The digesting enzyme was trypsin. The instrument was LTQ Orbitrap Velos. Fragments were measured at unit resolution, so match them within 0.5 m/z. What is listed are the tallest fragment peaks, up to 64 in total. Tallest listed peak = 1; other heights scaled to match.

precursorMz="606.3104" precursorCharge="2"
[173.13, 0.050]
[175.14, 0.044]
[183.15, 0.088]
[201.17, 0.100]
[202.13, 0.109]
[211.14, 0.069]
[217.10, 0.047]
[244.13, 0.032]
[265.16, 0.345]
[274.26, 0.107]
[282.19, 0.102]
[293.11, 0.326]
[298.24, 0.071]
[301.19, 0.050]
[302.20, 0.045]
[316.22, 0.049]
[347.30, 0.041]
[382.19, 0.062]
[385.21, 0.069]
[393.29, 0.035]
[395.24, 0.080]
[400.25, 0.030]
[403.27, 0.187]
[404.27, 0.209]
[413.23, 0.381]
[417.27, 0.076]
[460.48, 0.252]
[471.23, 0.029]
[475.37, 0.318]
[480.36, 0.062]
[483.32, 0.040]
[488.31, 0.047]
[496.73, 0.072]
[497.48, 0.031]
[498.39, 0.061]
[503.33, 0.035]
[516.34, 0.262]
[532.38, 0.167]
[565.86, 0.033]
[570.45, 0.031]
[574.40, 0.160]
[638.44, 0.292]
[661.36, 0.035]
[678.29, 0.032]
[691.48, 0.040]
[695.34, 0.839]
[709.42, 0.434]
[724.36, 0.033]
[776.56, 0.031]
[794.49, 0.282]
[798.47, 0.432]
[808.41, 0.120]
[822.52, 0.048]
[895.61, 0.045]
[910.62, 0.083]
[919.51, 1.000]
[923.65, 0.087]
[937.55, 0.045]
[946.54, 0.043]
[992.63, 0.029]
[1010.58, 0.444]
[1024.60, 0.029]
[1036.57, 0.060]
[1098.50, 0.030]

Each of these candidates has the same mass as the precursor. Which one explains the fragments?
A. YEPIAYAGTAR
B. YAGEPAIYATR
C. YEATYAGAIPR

Answer: A
Match counts for b and y ions: 13 for A, 3 for B and 5 for C.

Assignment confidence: almost certain, 99%
Ions assigned: 175.14 (y1); 265.16 (a2); 293.11 (b2); 347.30 (y3); 404.27 (y4); 460.48 (y9^2); 475.37 (y5); 503.33 (b4); 574.40 (b5); 638.44 (y6); 691.48 (y7-H2O); 709.42 (y7); 808.41 (b7); 822.52 (y8); 919.51 (y9)